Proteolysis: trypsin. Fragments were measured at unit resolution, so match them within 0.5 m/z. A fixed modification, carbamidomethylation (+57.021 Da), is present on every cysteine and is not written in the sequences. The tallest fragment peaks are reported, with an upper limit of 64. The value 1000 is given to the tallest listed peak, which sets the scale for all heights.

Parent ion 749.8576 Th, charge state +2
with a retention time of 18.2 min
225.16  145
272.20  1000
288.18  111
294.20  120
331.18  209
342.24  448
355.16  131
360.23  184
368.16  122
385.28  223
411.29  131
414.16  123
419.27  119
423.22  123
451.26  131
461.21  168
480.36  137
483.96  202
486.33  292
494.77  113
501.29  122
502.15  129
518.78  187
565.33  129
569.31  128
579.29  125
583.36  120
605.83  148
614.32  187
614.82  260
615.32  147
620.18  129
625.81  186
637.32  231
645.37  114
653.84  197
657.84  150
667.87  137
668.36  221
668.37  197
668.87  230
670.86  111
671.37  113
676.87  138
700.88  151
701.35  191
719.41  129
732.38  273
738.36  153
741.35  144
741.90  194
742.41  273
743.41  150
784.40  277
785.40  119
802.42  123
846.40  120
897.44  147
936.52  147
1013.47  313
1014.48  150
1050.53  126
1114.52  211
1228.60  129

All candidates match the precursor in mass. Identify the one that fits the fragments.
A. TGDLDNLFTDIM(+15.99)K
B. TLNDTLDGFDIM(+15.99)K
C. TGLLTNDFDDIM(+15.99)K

(C)
Compare the matched b and y ions: 4 for A, 2 for B and 10 for C.

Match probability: 0.99
Peak assignments:
b3 272.20
y8 1013.47
b5 486.33
y6 784.40
y5 637.32
b4 385.28
y9 1114.52
y10++ 614.32
y8 isotope 1014.48
y2 294.20
b6-NH3 583.36
y6 isotope 785.40
y11++ 670.86